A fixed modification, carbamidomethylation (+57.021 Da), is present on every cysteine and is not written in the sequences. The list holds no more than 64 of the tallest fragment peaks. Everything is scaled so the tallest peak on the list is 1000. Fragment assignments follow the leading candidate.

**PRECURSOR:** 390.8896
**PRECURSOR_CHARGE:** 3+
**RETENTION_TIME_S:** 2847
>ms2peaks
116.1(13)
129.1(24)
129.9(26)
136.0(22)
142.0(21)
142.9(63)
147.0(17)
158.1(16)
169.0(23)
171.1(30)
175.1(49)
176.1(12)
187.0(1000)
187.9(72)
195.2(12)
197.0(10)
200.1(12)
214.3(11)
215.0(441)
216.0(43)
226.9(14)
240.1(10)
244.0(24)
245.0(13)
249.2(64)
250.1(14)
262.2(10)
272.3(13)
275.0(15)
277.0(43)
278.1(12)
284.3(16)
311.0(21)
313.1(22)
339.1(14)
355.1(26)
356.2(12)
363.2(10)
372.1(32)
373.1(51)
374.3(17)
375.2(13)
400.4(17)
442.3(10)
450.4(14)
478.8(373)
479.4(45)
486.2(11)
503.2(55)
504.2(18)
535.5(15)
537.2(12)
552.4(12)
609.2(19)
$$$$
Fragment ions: {"y3 +EPK": 373.1, "y3(2+)": 187.0, "b4(2+)": 215.0, "y3 13C": 374.3}
Peptide matches:
- RTLGADALEPK 0.75

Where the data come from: The specimen is from Escherichia coli. Digestion of the proteins employed trypsin. Tandem mass spectra were obtained on LTQ Orbitrap Elite by means of CID fragmentation. Low-resolution MS/MS; allow 0.5 m/z on fragment masses.